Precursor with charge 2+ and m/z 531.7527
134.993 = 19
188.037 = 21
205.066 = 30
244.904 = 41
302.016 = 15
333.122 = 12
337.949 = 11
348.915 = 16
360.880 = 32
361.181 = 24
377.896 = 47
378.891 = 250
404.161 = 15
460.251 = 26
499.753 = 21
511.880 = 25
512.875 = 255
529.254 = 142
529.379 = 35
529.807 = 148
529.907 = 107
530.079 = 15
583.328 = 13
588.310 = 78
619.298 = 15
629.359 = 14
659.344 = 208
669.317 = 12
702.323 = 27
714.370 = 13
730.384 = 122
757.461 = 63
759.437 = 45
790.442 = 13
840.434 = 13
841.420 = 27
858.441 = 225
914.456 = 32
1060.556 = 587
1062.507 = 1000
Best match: GM(+15.99)QAAQVRGE
How sure: 0.99
Next best: nothing close
Calculated mass: 1061.4924 Da | Mass error: -1.5 ppm | Intensity explained: 16% | Protein match: Cold-shock protein (U0037_20780, A0ACD4XN72) | Position in protein: 61-70 | Precursor neutral mass: 1061.491 Da
Fragment assignments: 205.07 (b2), 333.12 (b3), 361.18 (y3), 404.16 (b4), 460.25 (y4), 499.75 (precursor-CH4SO^2), 588.31 (y5), 659.34 (y6), 702.32 (b7), 730.38 (y7), 840.43 (y8-H2O), 841.42 (y8-NH3)

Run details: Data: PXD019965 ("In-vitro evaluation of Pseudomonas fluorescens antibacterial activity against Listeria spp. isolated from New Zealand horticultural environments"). Biological source: Pseudomonas fluorescens. Protease for the digest: trypsin. Instrument used: TripleTOF 6600.